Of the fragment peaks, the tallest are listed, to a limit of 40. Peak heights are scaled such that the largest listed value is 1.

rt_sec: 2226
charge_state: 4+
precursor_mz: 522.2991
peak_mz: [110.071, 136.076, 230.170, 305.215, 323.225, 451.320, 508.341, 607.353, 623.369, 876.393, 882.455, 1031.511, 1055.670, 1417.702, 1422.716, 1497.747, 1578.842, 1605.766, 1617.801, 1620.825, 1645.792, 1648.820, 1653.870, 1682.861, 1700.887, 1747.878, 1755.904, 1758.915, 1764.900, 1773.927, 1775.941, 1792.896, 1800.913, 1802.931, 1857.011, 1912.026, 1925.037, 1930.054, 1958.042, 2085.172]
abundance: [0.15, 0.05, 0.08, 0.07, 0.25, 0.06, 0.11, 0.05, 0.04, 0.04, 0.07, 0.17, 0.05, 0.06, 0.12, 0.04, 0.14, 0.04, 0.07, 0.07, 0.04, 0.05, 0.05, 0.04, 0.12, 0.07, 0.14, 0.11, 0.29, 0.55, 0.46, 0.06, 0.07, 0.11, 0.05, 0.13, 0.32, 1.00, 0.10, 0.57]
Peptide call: (tmtpro)-YRYEDK(tmtpro)DGK(tmtpro)
ID confidence: 0.90
Mass error: -0.2 ppm
Share of listed intensity explained: 13%
Backbone bonds with an ion: 4 of 8
From protein: Aflatoxin B1 aldehyde reductase member 2 (Akr7a2, Q8CG45)
Position in protein: 245-253
Species: Rattus norvegicus
Precursor neutral mass: 2085.167 Da
Stretches of unproven order: Y1-D5
Annotation:
mz,ion
136.076,Imm-Y
305.215,tag ion
451.320,y1
508.341,y2
607.353,b2-NH3
623.369,y3
1031.511,b5
1055.670,y4
1578.842,b7

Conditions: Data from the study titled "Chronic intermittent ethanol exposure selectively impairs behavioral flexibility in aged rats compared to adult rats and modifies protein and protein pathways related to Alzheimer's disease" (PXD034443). Sample source (organism): Rattus norvegicus. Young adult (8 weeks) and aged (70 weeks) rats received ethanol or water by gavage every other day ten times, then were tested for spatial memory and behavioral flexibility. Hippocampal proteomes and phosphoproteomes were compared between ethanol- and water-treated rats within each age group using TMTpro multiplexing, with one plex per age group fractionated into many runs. The sample: material: hippocampus; time: young adult (8 weeks old at start); tmt mix: ethanol gavage and water gavage rats; fraction: 6. Peptides were produced with trypsin as the protease. The instrument used was Q Exactive HF.